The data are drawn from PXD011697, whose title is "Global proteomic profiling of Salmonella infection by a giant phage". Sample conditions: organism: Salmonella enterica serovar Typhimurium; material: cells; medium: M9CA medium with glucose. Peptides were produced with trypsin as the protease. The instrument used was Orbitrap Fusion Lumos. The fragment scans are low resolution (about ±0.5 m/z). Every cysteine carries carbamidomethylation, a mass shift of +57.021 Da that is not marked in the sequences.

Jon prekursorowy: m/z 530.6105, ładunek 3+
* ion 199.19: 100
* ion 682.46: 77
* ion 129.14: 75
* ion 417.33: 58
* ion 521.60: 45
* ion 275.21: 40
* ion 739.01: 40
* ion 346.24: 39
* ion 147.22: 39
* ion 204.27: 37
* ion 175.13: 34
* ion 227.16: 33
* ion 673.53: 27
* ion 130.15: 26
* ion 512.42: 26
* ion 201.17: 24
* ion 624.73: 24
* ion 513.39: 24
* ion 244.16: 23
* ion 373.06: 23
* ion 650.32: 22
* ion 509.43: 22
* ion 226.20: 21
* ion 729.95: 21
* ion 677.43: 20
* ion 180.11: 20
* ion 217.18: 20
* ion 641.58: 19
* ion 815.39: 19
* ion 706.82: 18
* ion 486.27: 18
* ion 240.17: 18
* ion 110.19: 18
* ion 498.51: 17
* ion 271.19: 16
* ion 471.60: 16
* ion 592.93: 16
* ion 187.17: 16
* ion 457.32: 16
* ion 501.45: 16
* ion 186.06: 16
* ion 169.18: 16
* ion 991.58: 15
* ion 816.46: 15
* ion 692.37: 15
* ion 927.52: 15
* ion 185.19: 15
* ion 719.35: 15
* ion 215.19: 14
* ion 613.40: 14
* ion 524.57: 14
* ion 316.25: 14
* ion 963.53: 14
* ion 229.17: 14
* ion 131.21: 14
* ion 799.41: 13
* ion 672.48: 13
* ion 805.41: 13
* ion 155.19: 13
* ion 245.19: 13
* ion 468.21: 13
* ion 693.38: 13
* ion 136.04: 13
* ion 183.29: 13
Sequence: ILDKEGEQM[+15.9949]LAAAGK [near certain, 99%]
Modified residues: oxidation on M9 | Matched intensity: 42% | Cleavages seen: 10 of 14
Fragment matches: y1-H2O (129.14) | y1 (147.22) | y2-NH3 (187.17) | a2 (199.19) | y2 (204.27) | b2 (227.16) | y3 (275.21) | y4 (346.24) | y5 (417.33) | b8++ (457.32) | y6-H2O (512.42) | y7 (677.43) | y13++ (682.46) | y14++ (739.01) | y8 (805.41) | y10 (991.58)